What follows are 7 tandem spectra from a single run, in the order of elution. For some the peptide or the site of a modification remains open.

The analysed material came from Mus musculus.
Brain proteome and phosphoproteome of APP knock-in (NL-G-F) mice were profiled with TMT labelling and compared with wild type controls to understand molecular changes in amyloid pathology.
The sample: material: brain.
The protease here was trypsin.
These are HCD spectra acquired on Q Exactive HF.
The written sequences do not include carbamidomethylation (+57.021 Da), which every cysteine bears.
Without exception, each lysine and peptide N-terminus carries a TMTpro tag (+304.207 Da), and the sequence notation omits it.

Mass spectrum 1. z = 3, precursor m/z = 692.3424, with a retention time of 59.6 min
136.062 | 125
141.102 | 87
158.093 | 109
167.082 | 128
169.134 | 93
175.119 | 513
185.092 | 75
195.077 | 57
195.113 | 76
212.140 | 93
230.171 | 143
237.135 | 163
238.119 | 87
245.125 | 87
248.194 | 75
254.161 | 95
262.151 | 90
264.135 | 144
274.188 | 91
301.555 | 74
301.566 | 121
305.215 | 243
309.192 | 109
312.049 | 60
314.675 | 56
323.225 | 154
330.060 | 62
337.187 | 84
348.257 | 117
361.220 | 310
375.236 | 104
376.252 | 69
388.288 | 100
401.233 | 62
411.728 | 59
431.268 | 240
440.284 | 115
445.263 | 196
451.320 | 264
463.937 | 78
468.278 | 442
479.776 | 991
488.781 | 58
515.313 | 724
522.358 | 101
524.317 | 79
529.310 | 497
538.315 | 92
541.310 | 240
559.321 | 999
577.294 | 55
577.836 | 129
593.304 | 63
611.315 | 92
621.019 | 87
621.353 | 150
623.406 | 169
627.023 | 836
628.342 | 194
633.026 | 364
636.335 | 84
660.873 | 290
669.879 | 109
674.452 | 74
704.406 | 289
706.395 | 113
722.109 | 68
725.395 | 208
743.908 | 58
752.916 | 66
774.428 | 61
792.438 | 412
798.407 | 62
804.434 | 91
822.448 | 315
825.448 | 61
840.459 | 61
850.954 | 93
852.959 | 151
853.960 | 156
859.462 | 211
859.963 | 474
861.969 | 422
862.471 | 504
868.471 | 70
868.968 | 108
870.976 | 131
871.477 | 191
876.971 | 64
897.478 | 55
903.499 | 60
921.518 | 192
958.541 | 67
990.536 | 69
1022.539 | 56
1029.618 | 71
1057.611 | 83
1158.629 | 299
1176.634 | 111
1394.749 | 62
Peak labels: 175.12 = y1 +R; 262.15 = y2 +S; 375.24 = y3 +L; 559.32 = y5 +PS; 468.28 = b1 +Y; 361.22 = b3^2 +PR; 445.26 = b5^2 +PA; 158.09 = y1-NH3; 245.13 = y2-NH3; 541.31 = y5-H2O; 628.34 = y6-H3PO4; 314.68 = y6-H3PO4^2; 725.40 = y7-H3PO4; 822.45 = y8-H3PO4; 411.73 = y8-H3PO4^2; 921.52 = y9-H3PO4; 704.41 = b3-NH3; 401.23 = b4-NH3^2; 958.54 = b6-H3PO4; 479.78 = b6-H3PO4^2; 1057.61 = b7-H3PO4; 529.31 = b7-H3PO4^2; 577.84 = b8-H3PO4^2; 440.28 = a1; 305.22 = tag ion
Match: YPRPAS[+79.9663]VPPS[+79.9663]PSLSR
Est. probability: 95%
Alternatives: YPRPAS[+79.9663]VPPSPS[+79.9663]LSR [5%]

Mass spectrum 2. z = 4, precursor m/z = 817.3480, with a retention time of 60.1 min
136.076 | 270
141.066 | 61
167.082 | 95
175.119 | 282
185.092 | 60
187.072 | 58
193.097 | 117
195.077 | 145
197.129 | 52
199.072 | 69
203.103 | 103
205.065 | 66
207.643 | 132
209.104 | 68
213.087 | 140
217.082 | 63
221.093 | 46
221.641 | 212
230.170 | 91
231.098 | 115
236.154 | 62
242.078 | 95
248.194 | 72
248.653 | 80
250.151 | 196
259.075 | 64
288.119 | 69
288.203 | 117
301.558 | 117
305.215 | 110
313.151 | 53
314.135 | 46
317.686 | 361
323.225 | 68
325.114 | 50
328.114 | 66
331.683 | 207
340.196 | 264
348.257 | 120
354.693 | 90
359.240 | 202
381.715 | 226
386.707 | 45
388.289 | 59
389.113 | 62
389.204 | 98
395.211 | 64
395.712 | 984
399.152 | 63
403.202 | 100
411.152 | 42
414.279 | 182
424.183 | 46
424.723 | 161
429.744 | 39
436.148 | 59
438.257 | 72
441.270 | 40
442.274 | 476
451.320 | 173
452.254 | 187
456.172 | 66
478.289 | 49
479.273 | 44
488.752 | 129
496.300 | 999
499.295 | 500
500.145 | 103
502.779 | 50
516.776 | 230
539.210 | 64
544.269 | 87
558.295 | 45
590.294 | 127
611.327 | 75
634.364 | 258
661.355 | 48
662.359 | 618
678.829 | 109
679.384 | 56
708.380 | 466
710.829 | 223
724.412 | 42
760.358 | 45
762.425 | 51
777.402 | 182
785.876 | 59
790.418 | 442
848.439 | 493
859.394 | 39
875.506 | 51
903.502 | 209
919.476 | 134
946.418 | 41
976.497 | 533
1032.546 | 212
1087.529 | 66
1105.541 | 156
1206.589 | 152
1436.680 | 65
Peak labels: 175.12 = y1 +R; 288.20 = y2 +L; 359.24 = y3 +A; 496.30 = y4 +H; 248.65 = y4^2; 611.33 = y5 +D; 708.38 = y6 +P; 354.69 = y6^2; 946.42 = y8 +AS[+79.9663]; 442.27 = b1 +H; 221.64 = b1^2; 499.30 = b2 +G; 250.15 = b2^2; 662.36 = b3 +Y; 331.68 = b3^2; 790.42 = b4 +Q; 395.71 = b4^2; 903.50 = b5 +L; 452.25 = b5^2; 1032.55 = b6 +E; 516.78 = b6^2; 590.29 = b7^2 +M[+15.9949]; 478.29 = y4-H2O; 479.27 = y4-NH3; 777.40 = y7-H3PO4; 389.20 = y7-H3PO4^2; 848.44 = y8-H3PO4; 424.72 = y8-H3PO4^2; 919.48 = y9-H3PO4; 976.50 = y10-H3PO4; 488.75 = y10-H3PO4^2; 1105.54 = y11-H3PO4; 1206.59 = y12-H3PO4; 1436.68 = y14-H3PO4; 386.71 = b4-H2O^2; 710.83 = b10-H3PO4^2; 760.36 = b11-H3PO4^2; 414.28 = a1; 634.36 = a3; 762.43 = a4; 875.51 = a5; 185.09 = internal PD-CO; 187.07 = internal EG; 193.10 = internal GY-CO; 199.07 = internal DT-H2O; 203.10 = internal TE-CO; 205.07 = internal M[+15.9949]G; 209.10 = internal HA; 213.09 = internal PD; 217.08 = internal DT; 221.09 = internal GY; 231.10 = internal TE; 288.12 = internal TEG; 136.08 = Y immonium; 305.22 = tag ion
Match: HGYQLEM[+15.9949]GS[+79.9663]DVDTETEGAAS[+79.9663]PDHALR
Est. probability: 99%

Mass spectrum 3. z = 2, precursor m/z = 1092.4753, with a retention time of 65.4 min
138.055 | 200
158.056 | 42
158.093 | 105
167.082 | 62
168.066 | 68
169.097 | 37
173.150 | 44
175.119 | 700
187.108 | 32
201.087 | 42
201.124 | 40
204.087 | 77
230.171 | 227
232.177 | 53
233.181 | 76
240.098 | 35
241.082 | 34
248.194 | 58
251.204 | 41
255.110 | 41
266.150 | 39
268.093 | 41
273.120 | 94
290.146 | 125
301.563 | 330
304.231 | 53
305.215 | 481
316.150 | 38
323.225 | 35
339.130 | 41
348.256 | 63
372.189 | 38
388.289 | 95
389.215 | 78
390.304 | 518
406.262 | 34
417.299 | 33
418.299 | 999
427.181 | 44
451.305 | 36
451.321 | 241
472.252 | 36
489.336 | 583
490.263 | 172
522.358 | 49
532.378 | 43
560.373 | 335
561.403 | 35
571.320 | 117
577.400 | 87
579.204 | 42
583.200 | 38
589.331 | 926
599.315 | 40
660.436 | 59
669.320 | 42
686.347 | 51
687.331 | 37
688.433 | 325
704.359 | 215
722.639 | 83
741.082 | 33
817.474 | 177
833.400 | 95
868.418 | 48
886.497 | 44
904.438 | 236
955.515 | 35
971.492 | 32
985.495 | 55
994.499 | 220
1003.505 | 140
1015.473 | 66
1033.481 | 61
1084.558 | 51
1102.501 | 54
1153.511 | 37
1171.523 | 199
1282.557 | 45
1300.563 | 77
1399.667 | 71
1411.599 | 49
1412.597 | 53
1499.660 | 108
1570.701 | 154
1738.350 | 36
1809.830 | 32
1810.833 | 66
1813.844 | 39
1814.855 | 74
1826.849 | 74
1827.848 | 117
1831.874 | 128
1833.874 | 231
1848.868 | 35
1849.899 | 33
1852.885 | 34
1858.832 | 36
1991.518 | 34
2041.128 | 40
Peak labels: 175.12 = y1 +R; 290.15 = y2 +D; 389.22 = y3 +V; 490.26 = y4 +T; 589.33 = y5 +V; 704.36 = y6 +D; 833.40 = y7 +E; 904.44 = y8 +A; 1033.48 = y9 +E; 418.30 = b1 +L; 489.34 = b2 +A; 560.37 = b3 +A; 688.43 = b4 +Q; 817.47 = b5 +E; 158.09 = y1-NH3; 273.12 = y2-NH3; 372.19 = y3-NH3; 472.25 = y4-H2O; 571.32 = y5-H2O; 686.35 = y6-H2O; 687.33 = y6-NH3; 1015.47 = y9-H2O; 1102.50 = y10-H3PO4; 886.50 = b6-H3PO4; 390.30 = a1; 532.38 = a3; 660.44 = a4; 201.09 = internal EA; 201.12 = internal VT; 316.15 = internal DVT; 305.22 = tag ion
Match: LAAQES[+79.9663]S[+79.9663]EAEDVTVDR
Est. probability: 99%

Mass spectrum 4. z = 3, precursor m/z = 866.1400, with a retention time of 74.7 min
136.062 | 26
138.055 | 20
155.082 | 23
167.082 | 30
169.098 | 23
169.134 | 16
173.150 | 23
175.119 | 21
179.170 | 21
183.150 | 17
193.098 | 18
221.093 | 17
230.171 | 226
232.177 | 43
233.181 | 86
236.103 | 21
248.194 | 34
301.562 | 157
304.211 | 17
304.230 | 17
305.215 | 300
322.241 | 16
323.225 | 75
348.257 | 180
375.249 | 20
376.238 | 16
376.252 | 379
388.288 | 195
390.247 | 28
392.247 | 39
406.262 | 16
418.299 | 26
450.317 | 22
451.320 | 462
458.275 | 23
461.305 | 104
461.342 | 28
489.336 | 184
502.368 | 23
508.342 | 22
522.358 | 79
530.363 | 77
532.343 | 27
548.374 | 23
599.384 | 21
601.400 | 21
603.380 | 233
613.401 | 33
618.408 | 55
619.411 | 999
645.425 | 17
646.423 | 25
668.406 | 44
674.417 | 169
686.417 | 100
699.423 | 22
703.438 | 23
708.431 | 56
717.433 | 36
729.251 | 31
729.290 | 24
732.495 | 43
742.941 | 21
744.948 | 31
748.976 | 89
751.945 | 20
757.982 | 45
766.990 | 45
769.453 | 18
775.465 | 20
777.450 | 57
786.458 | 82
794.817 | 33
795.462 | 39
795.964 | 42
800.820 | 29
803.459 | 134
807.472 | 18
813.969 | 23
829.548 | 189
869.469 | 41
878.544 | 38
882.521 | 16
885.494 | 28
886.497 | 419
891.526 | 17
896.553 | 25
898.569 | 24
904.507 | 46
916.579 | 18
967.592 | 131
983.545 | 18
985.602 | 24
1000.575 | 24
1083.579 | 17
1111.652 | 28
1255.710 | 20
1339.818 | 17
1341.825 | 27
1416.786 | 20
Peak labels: 451.32 = y1 +K; 522.36 = y2 +A; 619.41 = y3 +P; 732.50 = y4 +L; 829.55 = y5 +P; 1083.58 = y7 +SS[+79.9663]; 376.25 = b1 +A; 489.34 = b2 +L; 603.38 = b3 +N; 674.42 = b4 +A; 803.46 = b5 +E; 601.40 = y3-H2O; 898.57 = y6-H3PO4; 985.60 = y7-H3PO4; 757.98 = y9-H3PO4^2; 886.50 = b6-H3PO4; 983.55 = b7-H3PO4; 708.43 = b8-H3PO4^2; 751.95 = b9-H3PO4^2; 348.26 = a1; 461.34 = a2; 646.42 = a4; 775.47 = a5; 169.10 = internal PA; 502.37 = internal PK-CO; 530.36 = internal PK; 305.22 = tag ion
Match: ALNAET[+79.9663]PKSS[+79.9663]PLPAK
Est. probability: 65%
Alternatives: ALNAET[+79.9663]PKS[+79.9663]SPLPAK [35%]

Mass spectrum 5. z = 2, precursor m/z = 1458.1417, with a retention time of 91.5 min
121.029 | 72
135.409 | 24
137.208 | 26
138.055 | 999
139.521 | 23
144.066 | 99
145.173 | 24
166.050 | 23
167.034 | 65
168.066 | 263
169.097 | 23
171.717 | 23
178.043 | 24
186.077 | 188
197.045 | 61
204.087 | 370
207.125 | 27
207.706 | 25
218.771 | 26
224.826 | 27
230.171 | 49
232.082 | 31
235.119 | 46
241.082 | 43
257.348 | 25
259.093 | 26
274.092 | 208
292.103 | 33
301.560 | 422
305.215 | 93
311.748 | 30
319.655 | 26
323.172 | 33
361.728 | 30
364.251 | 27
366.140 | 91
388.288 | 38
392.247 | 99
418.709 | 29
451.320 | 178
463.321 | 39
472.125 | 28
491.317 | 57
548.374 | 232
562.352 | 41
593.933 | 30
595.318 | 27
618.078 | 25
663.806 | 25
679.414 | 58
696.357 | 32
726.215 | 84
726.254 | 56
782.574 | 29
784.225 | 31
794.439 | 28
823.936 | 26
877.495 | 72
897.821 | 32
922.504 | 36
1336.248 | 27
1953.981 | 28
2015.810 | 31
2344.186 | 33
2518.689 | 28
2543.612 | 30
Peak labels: 451.32 = y1 +K; 548.37 = y2 +P; 679.41 = y3 +M; 794.44 = y4 +D; 922.50 = y5 +Q; 392.25 = b1 +S; 491.32 = b2 +V; 562.35 = b3 +A; 364.25 = a1; 463.32 = a2; 305.22 = tag ion
Match: SVASNQS[+79.9663]EM[+15.9949]EYSS[+79.9663]LQDMPK
Est. probability: 15%
Alternatives: SVAS[+79.9663]NQSEM[+15.9949]EYSS[+79.9663]LQDMPK [15%]; SVASNQSEM[+15.9949]EYS[+79.9663]S[+79.9663]LQDMPK [15%]; SVASNQS[+79.9663]EM[+15.9949]EYS[+79.9663]SLQDMPK [15%]; something unlisted [40%]

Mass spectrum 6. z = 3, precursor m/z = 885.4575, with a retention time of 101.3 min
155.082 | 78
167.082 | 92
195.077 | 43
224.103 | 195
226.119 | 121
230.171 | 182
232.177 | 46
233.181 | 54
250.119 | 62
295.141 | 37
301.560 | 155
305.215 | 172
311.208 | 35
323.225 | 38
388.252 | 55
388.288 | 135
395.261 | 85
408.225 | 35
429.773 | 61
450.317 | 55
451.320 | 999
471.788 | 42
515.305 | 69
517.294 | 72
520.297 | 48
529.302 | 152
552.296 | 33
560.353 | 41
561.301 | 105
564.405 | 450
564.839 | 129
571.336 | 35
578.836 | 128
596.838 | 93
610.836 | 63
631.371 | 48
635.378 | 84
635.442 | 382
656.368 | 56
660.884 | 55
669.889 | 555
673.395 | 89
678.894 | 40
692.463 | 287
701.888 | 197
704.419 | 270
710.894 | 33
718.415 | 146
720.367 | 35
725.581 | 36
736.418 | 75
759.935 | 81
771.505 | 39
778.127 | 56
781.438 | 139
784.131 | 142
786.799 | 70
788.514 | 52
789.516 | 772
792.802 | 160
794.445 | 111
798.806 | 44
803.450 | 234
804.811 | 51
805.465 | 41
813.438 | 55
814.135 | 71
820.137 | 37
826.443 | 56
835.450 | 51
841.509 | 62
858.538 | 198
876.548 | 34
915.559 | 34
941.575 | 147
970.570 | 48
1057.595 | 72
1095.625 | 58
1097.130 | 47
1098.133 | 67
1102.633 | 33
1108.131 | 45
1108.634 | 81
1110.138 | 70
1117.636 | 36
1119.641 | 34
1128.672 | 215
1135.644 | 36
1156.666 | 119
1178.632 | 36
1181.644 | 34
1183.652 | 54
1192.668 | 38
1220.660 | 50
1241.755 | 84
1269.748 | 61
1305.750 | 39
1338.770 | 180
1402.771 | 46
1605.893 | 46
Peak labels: 451.32 = y1 +K; 564.41 = y2 +L; 635.44 = y3 +A; 692.46 = y4 +G; 789.52 = y5 +P; 395.26 = y5^2; 561.30 = b7^2; 1220.66 = b8 +V; 610.84 = b8^2; 858.54 = y6-H3PO4; 429.77 = y6-H3PO4^2; 517.29 = b2-CH4SO; 673.40 = b3-CH4SO; 720.37 = b3-NH3; 970.57 = b6-CH4SO; 1057.60 = b7-CH4SO; 552.30 = b7-H2O^2; 1156.67 = b8-CH4SO; 1269.75 = b9-CH4SO; 1402.77 = b10-H3PO4; 701.89 = b10-H3PO4^2; 1192.67 = a8; 226.12 = internal PGA; 305.22 = tag ion
Match: M[+15.9949]ERPSISVIS[+79.9663]PTS[+79.9663]PGALK
Est. probability: 90%

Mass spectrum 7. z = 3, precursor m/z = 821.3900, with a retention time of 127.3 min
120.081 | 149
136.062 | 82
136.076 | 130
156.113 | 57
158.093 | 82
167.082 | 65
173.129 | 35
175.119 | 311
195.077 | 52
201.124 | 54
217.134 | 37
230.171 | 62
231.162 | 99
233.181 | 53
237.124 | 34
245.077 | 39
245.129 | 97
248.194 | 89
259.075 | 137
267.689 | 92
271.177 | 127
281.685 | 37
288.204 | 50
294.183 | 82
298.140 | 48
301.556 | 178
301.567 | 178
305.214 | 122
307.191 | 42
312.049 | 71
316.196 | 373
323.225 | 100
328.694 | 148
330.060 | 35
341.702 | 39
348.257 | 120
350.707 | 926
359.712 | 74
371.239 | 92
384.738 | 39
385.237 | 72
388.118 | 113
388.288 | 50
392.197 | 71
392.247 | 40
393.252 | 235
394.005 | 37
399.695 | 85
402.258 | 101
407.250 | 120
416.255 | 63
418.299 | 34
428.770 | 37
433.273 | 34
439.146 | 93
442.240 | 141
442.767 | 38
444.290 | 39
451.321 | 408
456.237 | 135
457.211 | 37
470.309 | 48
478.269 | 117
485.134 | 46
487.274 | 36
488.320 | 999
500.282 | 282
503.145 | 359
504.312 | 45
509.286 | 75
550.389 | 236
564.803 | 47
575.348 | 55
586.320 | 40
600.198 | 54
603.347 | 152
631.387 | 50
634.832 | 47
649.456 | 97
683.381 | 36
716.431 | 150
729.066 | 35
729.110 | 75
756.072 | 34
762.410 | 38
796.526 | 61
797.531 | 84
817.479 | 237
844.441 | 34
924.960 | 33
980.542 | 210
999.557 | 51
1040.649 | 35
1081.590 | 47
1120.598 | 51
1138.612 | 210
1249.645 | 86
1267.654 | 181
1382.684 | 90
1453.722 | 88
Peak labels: 175.12 = y1 +R; 288.20 = y2 +L; 488.32 = y4 +SI; 603.35 = y5 +D; 716.43 = y6 +L; 817.48 = y7 +T; 980.54 = y8 +Y; 1081.59 = y9 +T; 1138.61 = y10 +G; 1267.65 = y11 +E; 1382.68 = y12 +D; 1453.72 = y13 +A; 231.16 = b1^2 +R; 281.69 = b2^2 +T; 158.09 = y1-NH3; 271.18 = y2-NH3; 470.31 = y4-H2O; 586.32 = y5-NH3; 1120.60 = y10-H2O; 1249.65 = y11-H2O; 631.39 = b3-H3PO4; 316.20 = b3-H3PO4^2; 399.70 = b4-H3PO4^2; 456.24 = b5-H3PO4^2; 136.08 = Y immonium; 305.21 = tag ion
Match: RTS[+79.9663]S[+79.9663]IADEGTYTLDSILR
Est. probability: 95%